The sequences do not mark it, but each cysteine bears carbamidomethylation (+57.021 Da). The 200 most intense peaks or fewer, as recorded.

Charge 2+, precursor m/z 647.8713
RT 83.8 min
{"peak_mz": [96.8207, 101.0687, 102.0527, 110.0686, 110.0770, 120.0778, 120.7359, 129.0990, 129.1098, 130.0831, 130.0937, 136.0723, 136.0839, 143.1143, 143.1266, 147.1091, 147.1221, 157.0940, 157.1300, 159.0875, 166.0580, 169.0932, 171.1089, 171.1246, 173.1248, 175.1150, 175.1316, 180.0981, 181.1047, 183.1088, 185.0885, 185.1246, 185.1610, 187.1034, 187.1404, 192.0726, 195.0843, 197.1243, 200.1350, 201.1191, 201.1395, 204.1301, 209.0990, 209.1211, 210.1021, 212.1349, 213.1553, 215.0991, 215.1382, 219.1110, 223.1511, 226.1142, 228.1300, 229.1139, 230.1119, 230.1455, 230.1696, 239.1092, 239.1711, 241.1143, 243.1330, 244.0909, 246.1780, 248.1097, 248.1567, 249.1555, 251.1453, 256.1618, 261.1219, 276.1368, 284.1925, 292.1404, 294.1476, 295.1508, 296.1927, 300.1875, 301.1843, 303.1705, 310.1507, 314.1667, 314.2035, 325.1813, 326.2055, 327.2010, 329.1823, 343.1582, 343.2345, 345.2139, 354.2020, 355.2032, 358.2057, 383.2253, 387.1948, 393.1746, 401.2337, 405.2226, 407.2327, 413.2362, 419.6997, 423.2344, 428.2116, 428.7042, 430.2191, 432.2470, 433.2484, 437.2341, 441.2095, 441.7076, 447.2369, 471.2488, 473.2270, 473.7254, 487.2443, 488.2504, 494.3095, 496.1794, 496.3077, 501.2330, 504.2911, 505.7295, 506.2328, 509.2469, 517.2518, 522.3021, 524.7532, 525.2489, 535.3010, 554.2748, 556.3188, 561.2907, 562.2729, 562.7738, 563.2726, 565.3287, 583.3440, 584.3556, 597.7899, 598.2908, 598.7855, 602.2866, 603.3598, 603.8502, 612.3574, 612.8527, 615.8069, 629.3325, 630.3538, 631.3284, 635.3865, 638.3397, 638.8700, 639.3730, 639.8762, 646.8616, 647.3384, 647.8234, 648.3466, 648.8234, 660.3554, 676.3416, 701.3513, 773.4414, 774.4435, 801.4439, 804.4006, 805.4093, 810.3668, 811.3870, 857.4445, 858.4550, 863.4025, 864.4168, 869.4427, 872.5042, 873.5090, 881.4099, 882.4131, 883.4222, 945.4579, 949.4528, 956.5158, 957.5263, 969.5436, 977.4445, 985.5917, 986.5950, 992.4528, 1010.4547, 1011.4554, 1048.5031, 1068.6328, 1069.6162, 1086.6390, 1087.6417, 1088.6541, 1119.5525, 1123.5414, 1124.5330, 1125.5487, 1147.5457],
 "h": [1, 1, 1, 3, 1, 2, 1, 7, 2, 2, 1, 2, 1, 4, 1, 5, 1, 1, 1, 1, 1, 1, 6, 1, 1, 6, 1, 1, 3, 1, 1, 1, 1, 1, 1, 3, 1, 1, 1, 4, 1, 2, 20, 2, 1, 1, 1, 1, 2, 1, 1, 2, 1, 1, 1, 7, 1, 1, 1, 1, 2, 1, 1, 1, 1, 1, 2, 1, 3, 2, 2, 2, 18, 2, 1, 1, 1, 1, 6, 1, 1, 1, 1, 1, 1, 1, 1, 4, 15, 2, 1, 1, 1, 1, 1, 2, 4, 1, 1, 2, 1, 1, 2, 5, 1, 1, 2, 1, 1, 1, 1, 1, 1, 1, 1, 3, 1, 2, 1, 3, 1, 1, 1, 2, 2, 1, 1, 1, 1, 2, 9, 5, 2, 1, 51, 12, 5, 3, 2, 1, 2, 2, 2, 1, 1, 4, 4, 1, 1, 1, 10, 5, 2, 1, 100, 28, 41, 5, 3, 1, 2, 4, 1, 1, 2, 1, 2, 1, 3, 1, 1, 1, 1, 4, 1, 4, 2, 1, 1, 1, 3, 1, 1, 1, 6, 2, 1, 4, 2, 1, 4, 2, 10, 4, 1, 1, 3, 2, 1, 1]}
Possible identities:
  AHTLVIVESPTK (firm)
Monoisotopic mass: 1293.7293 Da; Precursor mass error: -0.9 ppm; Matched intensity: 14%; Stretches of unproven order: T11-K12
Fragment ions: 248.1567 (y2), 292.1404 (b3-H2O), 310.1507 (b3), 327.2010 (y3-H2O), 345.2139 (y3), 405.2226 (b4-H2O), 423.2344 (b4), 432.2470 (y4), 433.2484 (y4 isotope), 494.3095 (a5), 504.2911 (b5-H2O), 522.3021 (b5), 561.2907 (y5), 612.3574 (y11++), 635.3865 (b6), 638.8700 (p-H2O++), 639.3730 (p-H2O++ isotope), 639.8762 (p-H2O++ 2nd isotope), 660.3554 (y6), 773.4414 (y7), 774.4435 (y7 isotope), 872.5042 (y8), 873.5090 (y8 isotope), 985.5917 (y9), 986.5950 (y9 isotope), 1068.6328 (y10-H2O), 1069.6162 (y10-NH3), 1086.6390 (y10), 1087.6417 (y10 isotope), 1088.6541 (y10 2nd isotope)

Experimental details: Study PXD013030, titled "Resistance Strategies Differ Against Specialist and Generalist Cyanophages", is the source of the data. Protein digestion was performed with trypsin. The instrument was Q Exactive, and the fragmentation method was HCD.